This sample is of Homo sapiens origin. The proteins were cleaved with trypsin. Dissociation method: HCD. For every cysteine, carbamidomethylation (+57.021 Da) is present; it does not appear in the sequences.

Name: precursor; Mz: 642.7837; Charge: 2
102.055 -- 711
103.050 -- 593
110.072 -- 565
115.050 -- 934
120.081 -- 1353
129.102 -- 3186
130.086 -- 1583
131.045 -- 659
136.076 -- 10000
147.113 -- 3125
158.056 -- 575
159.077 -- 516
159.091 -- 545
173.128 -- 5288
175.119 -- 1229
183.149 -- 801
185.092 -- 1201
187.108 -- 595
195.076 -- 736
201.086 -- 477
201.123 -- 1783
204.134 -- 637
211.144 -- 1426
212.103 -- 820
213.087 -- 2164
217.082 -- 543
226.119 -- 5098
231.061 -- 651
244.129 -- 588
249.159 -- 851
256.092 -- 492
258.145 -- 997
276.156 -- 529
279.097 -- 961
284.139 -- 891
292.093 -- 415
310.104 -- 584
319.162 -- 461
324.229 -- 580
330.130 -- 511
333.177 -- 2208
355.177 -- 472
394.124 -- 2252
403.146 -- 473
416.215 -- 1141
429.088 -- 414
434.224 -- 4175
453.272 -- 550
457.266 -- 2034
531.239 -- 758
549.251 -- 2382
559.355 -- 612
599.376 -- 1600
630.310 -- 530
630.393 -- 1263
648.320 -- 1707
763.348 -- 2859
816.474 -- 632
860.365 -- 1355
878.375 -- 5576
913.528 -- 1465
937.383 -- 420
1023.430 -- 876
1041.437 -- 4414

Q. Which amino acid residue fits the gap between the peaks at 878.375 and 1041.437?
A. The difference is 163.062, which corresponds to tyrosine (Y), residue mass 163.063.

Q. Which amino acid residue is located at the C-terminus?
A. Lysine, symbol K.

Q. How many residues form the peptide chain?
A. It has 11 residues.

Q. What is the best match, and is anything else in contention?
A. [Carbamyl]-SLYDDVDTGEK (99%)

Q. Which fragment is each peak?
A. immonium E = 102.055 | a1 = 103.050 | y1-H2O = 129.102 | y1-NH3 = 130.086 | b1 = 131.045 | immonium Y = 136.076 | y1 = 147.113 | internal TG = 159.077 | internal DT = 217.082 | b2-H2O = 226.119 | internal DD = 231.061 | b2 = 244.129 | y2-H2O = 258.145 | y2 = 276.156 | internal YD = 279.097 | internal DDV = 330.130 | y3 = 333.177 | internal YDD = 394.124 | internal DTGE = 403.146 | y4-H2O = 416.215 | y4 = 434.224 | y5-H2O = 531.239 | y5 = 549.251 | y6-H2O = 630.310 | y6 = 648.320 | y7 = 763.348 | y8-H2O = 860.365 | y8 = 878.375 | y9-H2O = 1023.430 | y9 = 1041.437

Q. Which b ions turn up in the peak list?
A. b1 and b2.